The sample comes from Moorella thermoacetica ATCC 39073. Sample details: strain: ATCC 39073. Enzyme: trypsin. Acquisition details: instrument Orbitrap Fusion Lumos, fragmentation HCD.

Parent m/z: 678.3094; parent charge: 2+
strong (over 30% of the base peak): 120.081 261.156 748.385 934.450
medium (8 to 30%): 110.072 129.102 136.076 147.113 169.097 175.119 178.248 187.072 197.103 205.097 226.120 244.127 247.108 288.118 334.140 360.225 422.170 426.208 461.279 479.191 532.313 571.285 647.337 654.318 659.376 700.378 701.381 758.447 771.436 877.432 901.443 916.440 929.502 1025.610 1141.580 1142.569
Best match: [Gln->pyro-Glu]-QYFGETDATVNK
Probability correct: 99%
PTMs: cyclisation to pyroglutamate on the N-terminus; Mass error: +0.1 ppm; Intensity explained: 66%; Order not shown by the fragments: Q1-F3
Matched peaks: 120.081: immonium F, 748.385: y7, 934.450: y9, 261.156: y2, 422.170: b3, 136.076: immonium Y, 532.313: y5, 129.102: y1-H2O, 647.337: y6, 360.225: y3, 334.140: internal-FGE, 147.113: y1, 187.072: internal-GE, 461.279: y4, 247.108: a2, 916.440: y9-H2O, 479.191: b4, 205.097: internal-FG, 877.432: y8, 288.118: internal-GET, 244.127: y2-NH3